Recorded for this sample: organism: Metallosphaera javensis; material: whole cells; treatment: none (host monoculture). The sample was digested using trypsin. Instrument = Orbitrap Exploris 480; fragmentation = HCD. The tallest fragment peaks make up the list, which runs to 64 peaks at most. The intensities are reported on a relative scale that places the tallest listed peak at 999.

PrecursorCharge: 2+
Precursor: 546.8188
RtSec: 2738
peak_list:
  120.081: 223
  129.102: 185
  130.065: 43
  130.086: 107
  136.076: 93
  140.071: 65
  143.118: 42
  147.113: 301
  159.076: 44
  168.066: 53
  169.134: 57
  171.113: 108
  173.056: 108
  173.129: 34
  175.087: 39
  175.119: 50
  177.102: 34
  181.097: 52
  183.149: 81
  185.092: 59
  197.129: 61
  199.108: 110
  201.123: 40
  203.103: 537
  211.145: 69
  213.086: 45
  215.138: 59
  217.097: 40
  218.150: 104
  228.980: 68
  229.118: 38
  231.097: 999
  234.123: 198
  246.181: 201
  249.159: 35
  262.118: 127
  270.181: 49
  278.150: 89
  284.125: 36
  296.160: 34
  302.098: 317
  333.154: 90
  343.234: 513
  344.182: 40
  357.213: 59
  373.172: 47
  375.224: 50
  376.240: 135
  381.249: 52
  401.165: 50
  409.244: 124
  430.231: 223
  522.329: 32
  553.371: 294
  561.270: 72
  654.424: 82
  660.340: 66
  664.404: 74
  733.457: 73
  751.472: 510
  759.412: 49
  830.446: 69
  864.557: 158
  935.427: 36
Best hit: LSEIYGVIAK
Assignment confidence: highly likely
Other contenders: none close
Monoisotopic mass: 1091.6227 Da; Precursor error: +0.4 ppm; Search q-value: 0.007; Stretches of unproven order: L1-S2, E3-I8
Assignments: 147.113: y1 | 218.150: y2 | 201.123: b2 | 129.102: y1-H2O | 130.086: y1-NH3 | 173.129: a2 | 136.076: imm Y